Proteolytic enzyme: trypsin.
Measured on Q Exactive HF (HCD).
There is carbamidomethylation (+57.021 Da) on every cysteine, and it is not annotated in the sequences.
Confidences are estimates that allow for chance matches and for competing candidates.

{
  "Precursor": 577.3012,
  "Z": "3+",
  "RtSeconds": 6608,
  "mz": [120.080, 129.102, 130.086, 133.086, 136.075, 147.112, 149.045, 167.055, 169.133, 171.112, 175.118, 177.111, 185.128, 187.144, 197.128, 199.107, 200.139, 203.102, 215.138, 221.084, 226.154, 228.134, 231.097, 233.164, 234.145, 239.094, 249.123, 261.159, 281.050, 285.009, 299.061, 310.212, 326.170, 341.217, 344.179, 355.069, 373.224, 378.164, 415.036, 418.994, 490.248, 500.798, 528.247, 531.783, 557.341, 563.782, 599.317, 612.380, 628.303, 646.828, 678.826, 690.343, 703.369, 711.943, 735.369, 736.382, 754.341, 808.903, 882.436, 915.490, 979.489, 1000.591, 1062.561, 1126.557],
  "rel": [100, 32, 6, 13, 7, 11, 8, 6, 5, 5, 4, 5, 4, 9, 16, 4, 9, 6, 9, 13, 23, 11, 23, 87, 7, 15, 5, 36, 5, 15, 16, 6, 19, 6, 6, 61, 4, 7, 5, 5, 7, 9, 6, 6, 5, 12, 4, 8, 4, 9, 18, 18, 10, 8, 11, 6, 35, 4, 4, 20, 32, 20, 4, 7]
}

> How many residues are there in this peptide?
14 residues in total.

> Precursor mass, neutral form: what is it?
Taking the proton mass 1.00728 off the m/z and then multiplying by 3 gives 1728.882 Da.

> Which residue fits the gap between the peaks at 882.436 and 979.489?
Gap: 97.053 | Match: proline (P) | Residue mass: 97.053

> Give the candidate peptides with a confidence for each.
LFITEFPKPEFM(ox)SK
ID confidence: 99%

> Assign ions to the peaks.
147.112 y1, 234.145 y2, 528.247 y4, 754.341 y6, 882.436 y7, 979.489 y8, 490.248 y8++, 1126.557 y9, 563.782 y9++, 628.303 y10++, 678.826 y11++, 735.369 y12++, 808.903 y13++, 261.159 b2, 129.102 y1-H2O, 130.086 y1-NH3, 690.343 y6-CH4SO, 915.490 y8-CH4SO, 1062.561 y9-CH4SO, 531.783 y9-CH4SO++, 646.828 y11-CH4SO++, 703.369 y12-CH4SO++, 233.164 a2, 187.144 int. IT-CO, 197.128 int. IT-H2O, 203.102 int. TE-CO, 215.138 int. IT, 226.154 int. PK, 231.097 int. TE, 326.170 int. ITE-H2O, 344.179 int. ITE, 373.224 int. FPK, 378.164 int. TEF, 599.317 int. PKPEF, 120.080 immonium F

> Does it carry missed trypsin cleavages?
None.